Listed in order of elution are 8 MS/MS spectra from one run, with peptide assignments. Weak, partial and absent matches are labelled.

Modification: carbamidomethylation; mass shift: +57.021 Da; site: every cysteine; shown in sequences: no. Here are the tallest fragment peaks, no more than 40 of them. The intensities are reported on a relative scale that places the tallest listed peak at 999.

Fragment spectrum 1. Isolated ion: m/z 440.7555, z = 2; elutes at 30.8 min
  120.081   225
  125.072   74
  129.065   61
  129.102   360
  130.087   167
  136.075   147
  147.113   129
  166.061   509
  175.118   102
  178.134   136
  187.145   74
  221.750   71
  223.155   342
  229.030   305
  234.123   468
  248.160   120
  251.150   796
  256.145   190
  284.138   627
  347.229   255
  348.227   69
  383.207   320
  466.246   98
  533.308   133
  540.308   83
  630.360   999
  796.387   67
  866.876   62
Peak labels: y5 630.360, b2 251.150, int PW 284.138, y1-18 129.102, a2 223.155, int PWV 383.207, y3 347.229, int PW-28 256.145, y1-17 130.087, y4 533.308, y1 147.113, y2 248.160
Interpretation: LHPWVTK
Estimated probability: 99%

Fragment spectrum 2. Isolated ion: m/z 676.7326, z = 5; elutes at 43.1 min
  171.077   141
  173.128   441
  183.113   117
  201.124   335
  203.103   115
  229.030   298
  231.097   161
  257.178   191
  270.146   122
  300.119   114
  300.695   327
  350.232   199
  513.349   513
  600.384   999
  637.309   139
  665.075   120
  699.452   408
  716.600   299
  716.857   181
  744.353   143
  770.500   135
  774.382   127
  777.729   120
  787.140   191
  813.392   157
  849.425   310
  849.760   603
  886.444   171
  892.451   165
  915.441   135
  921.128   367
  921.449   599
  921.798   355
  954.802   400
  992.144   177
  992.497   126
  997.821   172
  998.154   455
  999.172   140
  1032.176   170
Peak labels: y5 600.384, y23^3 M+1 849.760, y4 513.349, y27^3 M+1 998.154, a2 173.128, y6 699.452, y26^3 954.802, y25^3 921.128, b2 201.124, y5^2 300.695, y23^3 849.425, y6^2 350.232, y4^2 257.178, y27^3 997.821, int TE 231.097, y7 770.500, b3-18 270.146, y21^3 777.729, b2-18 183.113, int TE-28 203.103
Interpretation: LSSTETSQSQSSHEEFRQEVTGSSAVSPIRK
Estimated probability: 90%

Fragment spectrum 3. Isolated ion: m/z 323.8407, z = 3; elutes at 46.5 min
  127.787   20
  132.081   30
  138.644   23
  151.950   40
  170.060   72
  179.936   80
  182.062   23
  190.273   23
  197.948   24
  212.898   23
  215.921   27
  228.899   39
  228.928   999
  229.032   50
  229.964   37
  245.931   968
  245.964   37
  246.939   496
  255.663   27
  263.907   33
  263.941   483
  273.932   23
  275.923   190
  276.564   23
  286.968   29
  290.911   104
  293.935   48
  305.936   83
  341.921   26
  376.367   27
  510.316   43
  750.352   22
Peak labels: y4 510.316, y4^2 255.663
Interpretation: WCLHVVR
Estimated probability: 60%
Runners-up: something unlisted [40%]

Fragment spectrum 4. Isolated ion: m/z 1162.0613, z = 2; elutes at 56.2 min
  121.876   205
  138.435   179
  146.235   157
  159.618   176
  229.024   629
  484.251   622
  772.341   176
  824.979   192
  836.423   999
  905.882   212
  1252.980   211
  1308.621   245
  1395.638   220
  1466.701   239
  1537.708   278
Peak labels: y8 836.423, y4 484.251, y16 1537.708, y13 1308.621, y15 1466.701, y14 1395.638
Interpretation: SQTPLSTAAASSQDAAPPSAPPDR
Estimated probability: 90%

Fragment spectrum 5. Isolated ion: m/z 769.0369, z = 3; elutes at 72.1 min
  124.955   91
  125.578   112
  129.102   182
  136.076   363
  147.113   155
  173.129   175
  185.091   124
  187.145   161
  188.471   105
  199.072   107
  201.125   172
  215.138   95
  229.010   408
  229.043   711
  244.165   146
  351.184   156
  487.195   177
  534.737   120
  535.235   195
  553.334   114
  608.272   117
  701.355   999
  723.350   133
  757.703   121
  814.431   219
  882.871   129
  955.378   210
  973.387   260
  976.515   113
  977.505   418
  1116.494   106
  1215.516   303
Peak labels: y6 701.355, y8 977.505, Y immonium 136.076, b12 1215.516, b10 973.387, y7 814.431, b10-18 955.378, b10^2 487.195, int SI-28 173.129, int SI 201.125, y6^2 351.184, y20^3 723.350, b11-18^2 534.737, b12^2 608.272
Interpretation: HSSATESADSIEIYIPEAQTR
Estimated probability: 90%

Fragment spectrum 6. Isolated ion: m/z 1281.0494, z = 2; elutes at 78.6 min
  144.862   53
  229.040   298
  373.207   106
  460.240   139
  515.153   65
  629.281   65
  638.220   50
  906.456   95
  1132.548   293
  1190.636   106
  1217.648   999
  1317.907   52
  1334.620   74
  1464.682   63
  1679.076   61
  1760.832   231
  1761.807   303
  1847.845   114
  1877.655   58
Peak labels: y10 1132.548, y16 1760.832, y4 460.240, y17 1847.845, y3 373.207, y8 906.456, y12 1334.620, int PSIESD 629.281
Interpretation: SSCSEYSPSIESDPEGFEISPEK
Estimated probability: 90%

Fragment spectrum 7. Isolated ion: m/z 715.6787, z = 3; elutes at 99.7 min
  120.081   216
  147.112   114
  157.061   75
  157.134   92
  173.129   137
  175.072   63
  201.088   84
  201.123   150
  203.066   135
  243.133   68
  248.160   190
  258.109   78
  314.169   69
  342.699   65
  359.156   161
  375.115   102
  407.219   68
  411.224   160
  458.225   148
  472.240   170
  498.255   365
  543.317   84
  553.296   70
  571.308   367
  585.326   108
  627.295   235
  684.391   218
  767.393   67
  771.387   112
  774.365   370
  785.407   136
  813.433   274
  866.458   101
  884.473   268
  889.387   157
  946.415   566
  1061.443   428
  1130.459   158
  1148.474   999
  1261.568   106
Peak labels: y8 946.415, y6 774.365, b5 571.308, y4 498.255, b7 813.433, b8 884.473, y5 627.295, b6 684.391, F immonium 120.081, y2 248.160, int TEQL 472.240, int TEQ 359.156, y3 411.224, y10-17 1130.459, y7 889.387, b2 201.123, b4 458.225, a2 173.129, y1 147.112, b8-18 866.458, a5 543.317, int EA 201.088, int EQ 258.109, b5-18 553.296, int IEA 314.169, int IE 243.133
Interpretation: VTEQLIEAISNGDFESYTK at M+1
Estimated probability: 90%

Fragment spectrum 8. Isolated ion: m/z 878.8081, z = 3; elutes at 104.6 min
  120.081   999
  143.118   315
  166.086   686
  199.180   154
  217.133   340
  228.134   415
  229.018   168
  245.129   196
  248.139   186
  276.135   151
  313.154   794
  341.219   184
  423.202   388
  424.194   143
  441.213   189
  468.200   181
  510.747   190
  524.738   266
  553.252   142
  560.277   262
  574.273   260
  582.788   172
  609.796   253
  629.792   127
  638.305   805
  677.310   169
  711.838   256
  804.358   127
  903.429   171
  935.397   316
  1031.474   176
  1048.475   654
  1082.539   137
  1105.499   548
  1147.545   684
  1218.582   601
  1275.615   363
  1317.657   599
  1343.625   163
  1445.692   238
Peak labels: b3 341.219, a2 199.180, y19-17^2 1082.539
Interpretation: IINLTSVLSLQEEINEQGHEVLR
Estimated probability: 60%
Runners-up: something unlisted [40%]

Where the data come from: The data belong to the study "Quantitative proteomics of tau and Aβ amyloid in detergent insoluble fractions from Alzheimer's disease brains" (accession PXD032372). Biological source: Homo sapiens. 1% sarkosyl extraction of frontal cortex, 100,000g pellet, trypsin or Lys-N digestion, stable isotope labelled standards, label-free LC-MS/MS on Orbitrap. Protein cleavage by trypsin. Spectra were recorded on Orbitrap Eclipse using HCD fragmentation.